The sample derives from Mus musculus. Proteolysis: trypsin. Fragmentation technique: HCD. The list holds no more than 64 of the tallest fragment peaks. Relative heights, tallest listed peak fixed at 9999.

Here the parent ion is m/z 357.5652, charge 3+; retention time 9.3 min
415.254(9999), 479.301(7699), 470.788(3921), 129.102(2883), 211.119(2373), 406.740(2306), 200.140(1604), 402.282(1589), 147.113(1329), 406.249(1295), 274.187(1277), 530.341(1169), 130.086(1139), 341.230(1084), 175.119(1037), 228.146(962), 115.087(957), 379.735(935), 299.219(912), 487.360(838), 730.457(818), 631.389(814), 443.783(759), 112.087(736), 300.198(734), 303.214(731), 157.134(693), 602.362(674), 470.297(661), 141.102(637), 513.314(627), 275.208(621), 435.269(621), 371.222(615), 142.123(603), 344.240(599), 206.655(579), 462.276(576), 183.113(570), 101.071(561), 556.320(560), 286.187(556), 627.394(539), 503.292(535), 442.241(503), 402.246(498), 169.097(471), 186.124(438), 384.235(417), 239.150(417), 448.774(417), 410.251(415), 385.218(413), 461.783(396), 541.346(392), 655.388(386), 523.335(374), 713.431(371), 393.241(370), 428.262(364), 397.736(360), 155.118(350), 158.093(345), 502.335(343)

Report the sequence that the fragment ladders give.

Precursor (3+) at m/z 357.5652: neutral mass 1069.674 Da.

Start at 19.018 (water plus a proton) and follow the y series from the C-terminus:
y1 147.113: +128.095 = K
y2 303.214: +156.101 = R
y3 402.282: +99.068 = V
y4 530.341: +128.059 = Q
y5 631.389: +101.048 = T
y6 730.457: +99.068 = V
From: last y ion; to: whole peptide (MH+); difference: 340.22 = an unassigned stretch

Series: b; read from: N-terminus; start: a proton (1.007):
b? 341.230: +340.223 = an unassigned stretch
b? 541.346: +200.116 = a mass that would fit L/I + S, or T + V

So far the sequence reads [340.223 Da]VTQVRK, with masses in place of the unread parts.

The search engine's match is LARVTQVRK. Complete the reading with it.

LAR weighs 340.222, for the gap of 340.223.
Calculated mass 1069.672 Da; observed 1069.674 Da.

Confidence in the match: confident
Marked peaks:
ion	m/z
y8²⁺	479.301
y8-NH3²⁺	470.788
y1-H2O	129.102
y3	402.282
y1	147.113
y4	530.341
y1-NH3	130.086
b3	341.230
y6	730.457
y5	631.389
y7²⁺	443.783
Imm-R-NH3	112.087
y2	303.214
a2	157.134
y8-H2O²⁺	470.297
y4-NH3	513.314
y7-NH3²⁺	435.269
Imm-Q	101.071
y2-NH3	286.187
int QVR	384.235
b5	541.346
b5-H2O	523.335
y6-NH3	713.431
int ARVT	428.262